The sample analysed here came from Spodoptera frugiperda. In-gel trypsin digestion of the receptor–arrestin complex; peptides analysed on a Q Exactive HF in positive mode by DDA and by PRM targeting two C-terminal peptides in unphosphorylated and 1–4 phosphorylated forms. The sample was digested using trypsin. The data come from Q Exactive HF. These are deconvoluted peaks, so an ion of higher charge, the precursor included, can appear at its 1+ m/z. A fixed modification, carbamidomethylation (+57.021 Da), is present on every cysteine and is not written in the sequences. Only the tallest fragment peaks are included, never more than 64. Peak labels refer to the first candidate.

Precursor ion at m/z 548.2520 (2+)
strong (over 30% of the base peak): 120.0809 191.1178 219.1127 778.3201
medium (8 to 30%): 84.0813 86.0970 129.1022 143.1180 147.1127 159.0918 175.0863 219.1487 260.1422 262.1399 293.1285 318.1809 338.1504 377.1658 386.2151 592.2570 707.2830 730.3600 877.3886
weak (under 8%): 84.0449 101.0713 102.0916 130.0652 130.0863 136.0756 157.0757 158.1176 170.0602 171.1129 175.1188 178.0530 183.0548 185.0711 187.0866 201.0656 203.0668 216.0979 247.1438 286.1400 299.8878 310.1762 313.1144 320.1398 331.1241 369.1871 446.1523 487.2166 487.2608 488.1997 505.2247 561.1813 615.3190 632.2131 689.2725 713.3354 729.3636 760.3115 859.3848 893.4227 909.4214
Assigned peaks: 84.04 is imm Q-NH3, 84.08 is imm K-NH3, 101.07 is imm Q, 120.08 is imm F, 129.10 is y1-H2O, 130.09 is y1-NH3, 143.12 is int. VA-CO, 147.11 is y1, 171.11 is int. VA, 191.12 is a2, 203.07 is int. DS, 216.10 is int. SQ, 219.11 is b2, 219.15 is int. FV-CO, 247.14 is int. FV, 262.14 is y2, 286.14 is int. VAD, 313.11 is int. DSQ-H2O, 318.18 is b3, 331.12 is int. DSQ, 377.17 is y3, 446.15 is int. DSQD, 487.22 is y4-H2O, 488.20 is y4-NH3, 505.22 is y4, 592.26 is y5, 689.27 is y6-H2O, 707.28 is y6, 760.31 is y7-H2O, 778.32 is y7, 859.38 is y8-H2O, 877.39 is y8
Peptide: AFVADSQDDK - 99%
Modifications: none | Formula: C46H70N12O19 | Theoretical neutral mass: 1094.4880 Da | Explained intensity: 75% | Bond coverage: 8 of 9 | Species: Spodoptera frugiperda | Observed mass: 1094.489 Da